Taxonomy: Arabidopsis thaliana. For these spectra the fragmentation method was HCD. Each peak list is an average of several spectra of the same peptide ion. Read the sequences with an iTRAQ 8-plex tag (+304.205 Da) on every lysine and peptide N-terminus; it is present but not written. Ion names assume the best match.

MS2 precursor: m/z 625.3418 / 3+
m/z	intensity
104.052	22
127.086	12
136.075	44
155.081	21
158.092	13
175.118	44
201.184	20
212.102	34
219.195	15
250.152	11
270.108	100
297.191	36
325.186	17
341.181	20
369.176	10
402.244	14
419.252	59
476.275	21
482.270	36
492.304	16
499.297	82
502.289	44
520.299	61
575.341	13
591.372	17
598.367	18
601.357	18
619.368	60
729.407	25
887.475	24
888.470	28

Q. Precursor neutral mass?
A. From (m/z − 1.00728) × 3 we get 1873.004 Da.

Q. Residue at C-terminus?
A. Arginine, written R.

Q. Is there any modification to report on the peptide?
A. No, none to report.

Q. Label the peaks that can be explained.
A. 175.12 -> y1, 402.24 -> y4, 499.30 -> y5, 250.15 -> y5(2+), 598.37 -> y6, 729.41 -> y7, 887.48 -> y9, 419.25 -> b1, 520.30 -> b2, 619.37 -> b3, 888.47 -> b6, 158.09 -> y1-17, 482.27 -> y5-17, 502.29 -> b2-18, 601.36 -> b3-18, 492.30 -> a2, 591.37 -> a3, 127.09 -> internal-PG-28, 155.08 -> internal-PG, 212.10 -> internal-PGG, 270.11 -> internal-PGD, 325.19 -> internal-PGGI, 369.18 -> internal-VPGD, 104.05 -> imm(M)

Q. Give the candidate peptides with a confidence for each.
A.
#1 NTVPGDVSAMVPGGIR (secure, 99%)

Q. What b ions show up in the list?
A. b1, b2, b3 and b6.

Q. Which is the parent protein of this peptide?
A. Serine hydroxymethyltransferase 1, mitochondrial (SHM1, Q9SZJ5), residues 415 to 430; the same sequence is also encoded elsewhere (other genes: 1).

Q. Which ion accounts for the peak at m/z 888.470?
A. m/z 888.470 is due to b6, that is, the first 6 residues (NTVPGD), charge 1+.

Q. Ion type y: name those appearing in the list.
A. y1, y4, y5, y6, y7 and y9.